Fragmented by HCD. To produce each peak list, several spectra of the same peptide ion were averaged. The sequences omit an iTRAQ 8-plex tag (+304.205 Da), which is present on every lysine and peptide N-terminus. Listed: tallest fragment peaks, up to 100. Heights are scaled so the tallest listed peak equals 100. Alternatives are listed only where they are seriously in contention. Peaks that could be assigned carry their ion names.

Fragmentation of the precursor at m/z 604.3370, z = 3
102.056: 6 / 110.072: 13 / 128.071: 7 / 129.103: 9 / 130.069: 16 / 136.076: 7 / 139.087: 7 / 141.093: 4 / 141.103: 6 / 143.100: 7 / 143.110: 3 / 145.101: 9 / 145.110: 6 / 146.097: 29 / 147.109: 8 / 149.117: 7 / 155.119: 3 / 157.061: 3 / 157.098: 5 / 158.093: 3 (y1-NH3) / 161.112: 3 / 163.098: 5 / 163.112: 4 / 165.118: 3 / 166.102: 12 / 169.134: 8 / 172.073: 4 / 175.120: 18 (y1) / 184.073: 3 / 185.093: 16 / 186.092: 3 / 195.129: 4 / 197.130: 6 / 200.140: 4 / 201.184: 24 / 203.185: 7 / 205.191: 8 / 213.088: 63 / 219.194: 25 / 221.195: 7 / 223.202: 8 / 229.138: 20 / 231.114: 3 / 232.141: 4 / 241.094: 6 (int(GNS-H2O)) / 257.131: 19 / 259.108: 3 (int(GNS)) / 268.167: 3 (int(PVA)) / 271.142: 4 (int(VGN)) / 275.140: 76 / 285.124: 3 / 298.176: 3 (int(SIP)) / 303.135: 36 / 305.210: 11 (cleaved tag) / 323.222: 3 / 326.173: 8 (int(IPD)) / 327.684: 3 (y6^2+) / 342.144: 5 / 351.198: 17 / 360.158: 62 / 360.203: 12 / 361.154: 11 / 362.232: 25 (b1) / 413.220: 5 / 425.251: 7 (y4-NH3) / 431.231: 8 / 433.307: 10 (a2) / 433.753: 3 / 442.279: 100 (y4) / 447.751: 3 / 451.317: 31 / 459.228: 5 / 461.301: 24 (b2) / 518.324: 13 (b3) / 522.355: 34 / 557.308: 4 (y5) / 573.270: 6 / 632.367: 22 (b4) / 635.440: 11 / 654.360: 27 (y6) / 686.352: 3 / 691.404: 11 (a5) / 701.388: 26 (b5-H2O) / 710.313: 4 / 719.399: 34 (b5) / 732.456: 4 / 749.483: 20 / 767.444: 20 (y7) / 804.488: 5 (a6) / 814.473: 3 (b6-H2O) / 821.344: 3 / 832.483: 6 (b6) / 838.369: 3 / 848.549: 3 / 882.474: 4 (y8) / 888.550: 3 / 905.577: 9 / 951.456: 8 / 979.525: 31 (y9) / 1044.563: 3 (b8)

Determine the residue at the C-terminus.
Arginine, i.e. R.

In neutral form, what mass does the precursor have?
The neutral mass is 1809.989 Da, from (m/z − 1.00728) × 3.

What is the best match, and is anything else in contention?
#1 GVGNSIPDIPDPVAR (confidence 99%)

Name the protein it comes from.
Maltose operon periplasmic protein (malM, P03841), residues 184 to 198.